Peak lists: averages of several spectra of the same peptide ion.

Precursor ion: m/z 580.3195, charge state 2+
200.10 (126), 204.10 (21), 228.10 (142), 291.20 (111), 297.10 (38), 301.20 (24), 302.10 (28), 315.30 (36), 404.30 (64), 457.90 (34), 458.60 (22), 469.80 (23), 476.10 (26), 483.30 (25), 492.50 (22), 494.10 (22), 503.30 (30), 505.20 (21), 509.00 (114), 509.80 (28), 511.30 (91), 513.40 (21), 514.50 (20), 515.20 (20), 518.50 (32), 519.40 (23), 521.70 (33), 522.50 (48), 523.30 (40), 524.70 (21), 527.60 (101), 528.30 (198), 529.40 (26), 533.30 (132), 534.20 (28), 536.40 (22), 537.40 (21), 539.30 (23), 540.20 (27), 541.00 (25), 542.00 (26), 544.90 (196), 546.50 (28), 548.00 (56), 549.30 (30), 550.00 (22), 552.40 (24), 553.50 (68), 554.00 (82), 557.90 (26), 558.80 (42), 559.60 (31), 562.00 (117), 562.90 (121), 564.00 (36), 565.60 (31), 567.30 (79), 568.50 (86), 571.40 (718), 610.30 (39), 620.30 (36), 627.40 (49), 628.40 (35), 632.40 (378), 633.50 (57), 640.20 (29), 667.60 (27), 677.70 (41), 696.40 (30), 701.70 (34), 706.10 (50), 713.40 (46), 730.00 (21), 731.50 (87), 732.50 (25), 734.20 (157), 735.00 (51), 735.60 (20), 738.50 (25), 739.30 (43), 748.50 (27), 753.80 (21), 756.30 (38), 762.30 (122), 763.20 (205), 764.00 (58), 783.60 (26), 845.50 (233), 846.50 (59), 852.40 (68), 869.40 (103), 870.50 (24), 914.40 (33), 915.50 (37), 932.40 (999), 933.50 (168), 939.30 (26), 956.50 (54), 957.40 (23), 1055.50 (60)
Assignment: NLSNVVEISGK [99%]
Mods: none; Explained intensity: 55%; Bonds covered: 8 of 10; Protein match: Probable 26S proteasome regulatory subunit rpn9 (rpn9, Q9US13); Protein positions: 367-377; Order taken from the database: N1-L2, G10-K11
Labelled peaks:
200.10,a2
204.10,y2
228.10,b2
291.20,y3
297.10,b3-H2O
404.30,y4
511.30,b5-NH3
528.30,b5
529.40,b5+i
533.30,y5
534.20,y5+i
571.40,p-H2O(2+)
610.30,b6-NH3
627.40,b6
632.40,y6
633.50,y6+i
713.40,y7-H2O
731.50,y7
732.50,y7+i
845.50,y8
846.50,y8+i
869.40,b8
870.50,b8+i
915.50,y9-NH3
932.40,y9
933.50,y9+i
956.50,b9
957.40,b9+i

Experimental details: The origin of the sample is Schizosaccharomyces pombe. The spectra were recorded with CID fragmentation. Fragment m/z values are accurate only to about 0.5.